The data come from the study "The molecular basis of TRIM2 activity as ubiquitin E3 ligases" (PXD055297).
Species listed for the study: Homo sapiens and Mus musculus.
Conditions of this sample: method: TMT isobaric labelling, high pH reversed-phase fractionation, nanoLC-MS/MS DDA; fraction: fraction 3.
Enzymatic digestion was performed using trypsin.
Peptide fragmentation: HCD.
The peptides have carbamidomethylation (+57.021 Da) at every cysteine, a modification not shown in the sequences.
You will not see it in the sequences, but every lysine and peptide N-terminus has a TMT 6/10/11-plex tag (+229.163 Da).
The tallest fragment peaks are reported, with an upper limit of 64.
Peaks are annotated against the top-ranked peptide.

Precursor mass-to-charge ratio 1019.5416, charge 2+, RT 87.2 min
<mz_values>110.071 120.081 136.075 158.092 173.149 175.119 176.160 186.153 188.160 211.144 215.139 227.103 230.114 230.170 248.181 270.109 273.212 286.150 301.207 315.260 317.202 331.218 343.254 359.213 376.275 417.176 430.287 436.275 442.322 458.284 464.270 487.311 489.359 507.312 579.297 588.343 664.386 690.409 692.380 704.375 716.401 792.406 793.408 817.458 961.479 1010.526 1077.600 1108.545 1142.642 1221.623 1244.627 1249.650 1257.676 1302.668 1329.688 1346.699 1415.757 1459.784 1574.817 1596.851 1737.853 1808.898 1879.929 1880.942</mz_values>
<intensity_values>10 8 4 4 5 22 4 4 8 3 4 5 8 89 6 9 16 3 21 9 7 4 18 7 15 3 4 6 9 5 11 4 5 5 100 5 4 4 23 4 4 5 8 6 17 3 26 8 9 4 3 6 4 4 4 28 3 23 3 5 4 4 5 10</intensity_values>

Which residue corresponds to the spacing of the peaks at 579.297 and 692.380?
With a residue mass of 113.084, leucine or isoleucine (L/I) matches the gap of 113.083.

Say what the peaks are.
y1 175.119
y5 588.343
y6 716.401
y7 817.458
y9 1077.600
y11 1249.650
y12 1346.699
y13 1459.784
y14 1574.817
b1 301.207
b2 464.270
b3 579.297
b4 692.380
b7 961.479
b8 1108.545
b9 1221.623
y1-NH3 158.092
y2-NH3 286.150
y12-NH3 1329.688
a1 273.212
a2 436.275
a4 664.386
parent-H2O^2+ 1010.526
int. LP 211.144
int. LT 215.139
int. TQ 230.114
int. PGD 270.109
int. PGDF 417.176
immonium F 120.081
immonium Y 136.075
cleaved tag 230.170

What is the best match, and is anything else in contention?
AYDLPGDFLTQALTQR - firm, 99%